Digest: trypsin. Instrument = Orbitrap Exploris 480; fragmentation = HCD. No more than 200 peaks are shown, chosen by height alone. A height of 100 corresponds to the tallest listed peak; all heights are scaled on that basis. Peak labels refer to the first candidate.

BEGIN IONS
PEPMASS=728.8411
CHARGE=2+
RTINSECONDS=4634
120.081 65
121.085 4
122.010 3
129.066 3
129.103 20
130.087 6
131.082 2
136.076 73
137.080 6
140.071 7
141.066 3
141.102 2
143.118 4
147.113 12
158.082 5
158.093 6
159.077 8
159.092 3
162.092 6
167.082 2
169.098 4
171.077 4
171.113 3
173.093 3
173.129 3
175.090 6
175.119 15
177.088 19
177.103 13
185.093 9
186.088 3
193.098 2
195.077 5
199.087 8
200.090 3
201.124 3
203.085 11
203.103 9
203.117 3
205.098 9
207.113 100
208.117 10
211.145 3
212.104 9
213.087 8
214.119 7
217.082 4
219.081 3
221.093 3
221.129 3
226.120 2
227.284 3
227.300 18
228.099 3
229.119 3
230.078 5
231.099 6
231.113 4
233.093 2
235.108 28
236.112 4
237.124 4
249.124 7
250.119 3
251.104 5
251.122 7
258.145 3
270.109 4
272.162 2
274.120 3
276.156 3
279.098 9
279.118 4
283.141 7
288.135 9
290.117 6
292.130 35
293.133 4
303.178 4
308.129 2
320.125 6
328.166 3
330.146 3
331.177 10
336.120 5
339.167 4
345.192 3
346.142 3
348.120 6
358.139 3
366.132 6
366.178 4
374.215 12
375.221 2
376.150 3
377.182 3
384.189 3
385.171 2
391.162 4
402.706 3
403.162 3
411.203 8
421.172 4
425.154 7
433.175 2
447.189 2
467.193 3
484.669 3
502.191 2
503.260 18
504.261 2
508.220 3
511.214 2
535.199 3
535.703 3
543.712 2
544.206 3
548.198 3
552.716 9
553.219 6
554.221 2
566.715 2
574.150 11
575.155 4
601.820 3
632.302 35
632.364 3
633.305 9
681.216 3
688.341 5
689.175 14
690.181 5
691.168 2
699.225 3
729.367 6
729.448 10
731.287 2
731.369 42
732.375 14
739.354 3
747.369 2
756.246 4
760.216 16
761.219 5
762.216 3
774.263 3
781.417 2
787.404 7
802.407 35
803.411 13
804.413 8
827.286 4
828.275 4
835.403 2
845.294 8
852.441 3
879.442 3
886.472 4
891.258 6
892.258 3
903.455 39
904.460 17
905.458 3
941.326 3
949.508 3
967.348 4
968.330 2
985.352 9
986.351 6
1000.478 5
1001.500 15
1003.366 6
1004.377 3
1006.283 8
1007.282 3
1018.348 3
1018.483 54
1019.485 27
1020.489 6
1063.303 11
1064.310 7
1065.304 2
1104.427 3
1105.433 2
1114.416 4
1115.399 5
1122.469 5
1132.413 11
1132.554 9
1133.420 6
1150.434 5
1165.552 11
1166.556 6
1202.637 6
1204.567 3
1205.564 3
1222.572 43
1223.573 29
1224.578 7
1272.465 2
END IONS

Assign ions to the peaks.
mz,ion
175.119,y1
303.178,y2
374.215,y3
503.260,y4
632.302,y5
731.369,y6
802.407,y7
903.455,y8
1018.483,y9
1165.552,y10
1222.572,y11
235.108,b2
292.130,b3
158.093,y1-NH3
1000.478,y9-H2O
1204.567,y11-H2O
274.120,b3-H2O
207.113,a2
143.118,int. AV-CO
171.113,int. AV
173.093,int. TA
177.103,int. FG-CO
201.124,int. VE-CO
205.098,int. FG
217.082,int. DT
229.119,int. VE
272.162,int. TAV
320.125,int. GFD
421.172,int. GFDT
467.193,int. FGFD
120.081,immonium F
121.085,immonium F iso1
208.117,a2 iso1
236.112,b2 iso1
293.133,b3 iso1
375.221,y3 iso1
504.261,y4 iso1
633.305,y5 iso1
732.375,y6 iso1
803.411,y7 iso1
804.413,y7 iso2
904.460,y8 iso1
905.458,y8 iso2
1019.485,y9 iso1
1020.489,y9 iso2
1166.556,y10 iso1
1205.564,y11-H2O iso1
1223.573,y11 iso1
1224.578,y11 iso2

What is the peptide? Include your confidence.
{"SFGFDTAVEEAQR": "99%"}

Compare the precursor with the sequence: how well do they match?
With a calculated m/z of 728.8388, the error comes to +3.2 ppm.

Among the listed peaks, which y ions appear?
y1, y2, y3, y4, y5, y6, y7, y8, y9, y10 and y11.